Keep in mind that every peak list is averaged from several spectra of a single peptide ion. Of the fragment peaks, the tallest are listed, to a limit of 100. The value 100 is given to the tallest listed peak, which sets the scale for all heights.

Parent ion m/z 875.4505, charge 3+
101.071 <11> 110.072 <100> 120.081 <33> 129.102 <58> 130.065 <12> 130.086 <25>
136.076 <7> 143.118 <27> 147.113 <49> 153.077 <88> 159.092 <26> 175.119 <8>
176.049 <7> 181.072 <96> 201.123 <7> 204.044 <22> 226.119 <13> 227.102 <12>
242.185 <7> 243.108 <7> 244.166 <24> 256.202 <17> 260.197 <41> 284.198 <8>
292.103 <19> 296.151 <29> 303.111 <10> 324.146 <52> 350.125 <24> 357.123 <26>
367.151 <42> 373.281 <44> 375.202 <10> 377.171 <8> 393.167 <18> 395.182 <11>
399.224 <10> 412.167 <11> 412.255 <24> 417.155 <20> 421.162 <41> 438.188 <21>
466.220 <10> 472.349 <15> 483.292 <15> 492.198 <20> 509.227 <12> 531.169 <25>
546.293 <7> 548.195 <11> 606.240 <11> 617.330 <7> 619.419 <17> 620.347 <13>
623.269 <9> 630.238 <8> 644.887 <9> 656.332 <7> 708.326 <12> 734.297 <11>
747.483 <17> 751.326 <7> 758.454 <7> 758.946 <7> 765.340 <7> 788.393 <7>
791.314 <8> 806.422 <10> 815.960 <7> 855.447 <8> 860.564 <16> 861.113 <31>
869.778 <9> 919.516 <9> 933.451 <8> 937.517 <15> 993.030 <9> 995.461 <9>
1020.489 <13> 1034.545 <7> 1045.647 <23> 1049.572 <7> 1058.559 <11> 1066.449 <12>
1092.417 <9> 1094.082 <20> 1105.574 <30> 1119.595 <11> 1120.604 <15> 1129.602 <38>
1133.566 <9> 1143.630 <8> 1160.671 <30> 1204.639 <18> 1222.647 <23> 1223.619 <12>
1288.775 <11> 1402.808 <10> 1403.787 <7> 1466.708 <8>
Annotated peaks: 147.11 y1 +K | 260.20 y2 +L | 373.28 y3 +L | 472.35 y4 +V | 619.42 y5 +F | 747.48 y6 +Q | 860.56 y7 +I | 1045.65 y9 +GQ | 1160.67 y10 +D | 1288.78 y11 +K | 644.89 y11 2+ | 1402.81 y12 +N | 758.45 y13 2+ +L | 815.96 y14 2+ +D | 937.52 y16 2+ +GW | 1058.56 y18 2+ +NQ | 1094.08 y19 2+ +A | 1129.60 y20 2+ +A | 1222.65 y21 2+ +W | 181.07 b1 +(carb)-H | 367.15 b2 +W | 438.19 b3 +A | 509.23 b4 +A | 623.27 b5 +N | 751.33 b6 +Q | 129.10 y1-H2O | 130.09 y1-NH3 | 242.19 y2-H2O | 1143.63 y10-NH3 | 993.03 y17-NH3 2+ | 1120.60 y20-H2O 2+ | 606.24 b5-NH3 | 734.30 b6-NH3 | 791.31 b7-NH3 | 1092.42 b9-NH3 | 153.08 a1 | 869.78 precursor-NH3 3+ | 243.11 int NQ | 375.20 int QFV | 101.07 imm. Q | 110.07 imm. H | 120.08 imm. F | 159.09 imm. W | 758.95 y13 2+ isotope
Sequence: (carb)-HWAANQGWDLNKDGQIQFVLLK, 0.99
Modifications: carbamylation on the N-terminus
Molecular formula: C120H178N34O33
Calculated monoisotopic mass: 2623.3296 Da
Share of listed intensity explained: 56%
Bonds covered: 19 of 21
Protein match: D-galactose/methyl-galactoside binding periplasmic protein MglB (mglB, P0AEE5)
Residues: 149-170
Species: Escherichia coli
Order not fixed by the main ion series: G7-W8, G14-Q15

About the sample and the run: The sample was prepared from Escherichia coli. How were the ions fragmented? By HCD.